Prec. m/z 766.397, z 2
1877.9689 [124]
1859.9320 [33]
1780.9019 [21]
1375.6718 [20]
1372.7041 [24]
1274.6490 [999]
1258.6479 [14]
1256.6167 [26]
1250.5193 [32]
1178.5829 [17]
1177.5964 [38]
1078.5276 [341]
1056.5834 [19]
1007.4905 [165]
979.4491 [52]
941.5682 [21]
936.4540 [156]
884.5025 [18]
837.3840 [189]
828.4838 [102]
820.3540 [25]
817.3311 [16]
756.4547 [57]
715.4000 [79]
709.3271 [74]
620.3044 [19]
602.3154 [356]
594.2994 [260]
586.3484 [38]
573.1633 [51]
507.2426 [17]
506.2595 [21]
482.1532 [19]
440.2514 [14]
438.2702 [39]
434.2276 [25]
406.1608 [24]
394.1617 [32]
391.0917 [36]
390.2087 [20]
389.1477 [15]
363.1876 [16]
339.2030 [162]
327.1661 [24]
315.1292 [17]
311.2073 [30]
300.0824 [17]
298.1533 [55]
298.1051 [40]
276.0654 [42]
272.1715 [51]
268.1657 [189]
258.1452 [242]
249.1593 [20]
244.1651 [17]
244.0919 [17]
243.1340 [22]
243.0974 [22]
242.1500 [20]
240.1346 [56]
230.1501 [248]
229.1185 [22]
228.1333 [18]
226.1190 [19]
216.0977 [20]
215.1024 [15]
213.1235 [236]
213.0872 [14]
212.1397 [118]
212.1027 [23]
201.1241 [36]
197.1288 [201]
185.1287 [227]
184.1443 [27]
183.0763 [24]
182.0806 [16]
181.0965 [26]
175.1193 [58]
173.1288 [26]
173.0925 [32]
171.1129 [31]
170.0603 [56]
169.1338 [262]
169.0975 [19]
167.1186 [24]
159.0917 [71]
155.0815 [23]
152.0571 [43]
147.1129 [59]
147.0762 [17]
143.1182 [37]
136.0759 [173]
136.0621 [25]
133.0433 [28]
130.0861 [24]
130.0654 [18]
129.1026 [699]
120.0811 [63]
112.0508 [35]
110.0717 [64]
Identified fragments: 175.1193 y1; 390.2087 y3; 594.2994 y5; 709.3271 y6; 837.3840 y7; 936.4540 y8; 1007.4905 y9; 1078.5276 y10; 1177.5964 y11; 1274.6490 y12; 258.1452 b2; 820.3540 y7-17; 240.1346 b2-18; 129.1026 a1; 230.1501 a2; 143.1182 int. VA-28; 169.1338 int. PV-28; 171.1129 int. VA; 197.1288 int. PV; 216.0977 int. TN; 228.1333 int. VQ; 242.1500 int. VAA; 244.0919 int. QD; 268.1657 int. PVA; 339.2030 int. PVAA; 438.2702 int. PVAAV; 120.0811 immonium F
Peptide: [+57.0215]-VTPVAAVQDGFTNR
Match probability: 0.70
Next best: anything else, 0.30
Measured neutral mass: 1530.779 Da

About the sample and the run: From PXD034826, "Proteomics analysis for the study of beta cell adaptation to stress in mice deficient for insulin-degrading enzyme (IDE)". Taxonomy: Mus musculus. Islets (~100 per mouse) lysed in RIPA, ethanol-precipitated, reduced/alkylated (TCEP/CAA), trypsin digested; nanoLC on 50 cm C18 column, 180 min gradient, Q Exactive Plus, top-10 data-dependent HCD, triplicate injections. Recorded for this sample: strain: NOD; material: pancreatic islets. enzyme=trypsin. These are deconvoluted peaks, so an ion of higher charge, the precursor included, can appear at its 1+ m/z.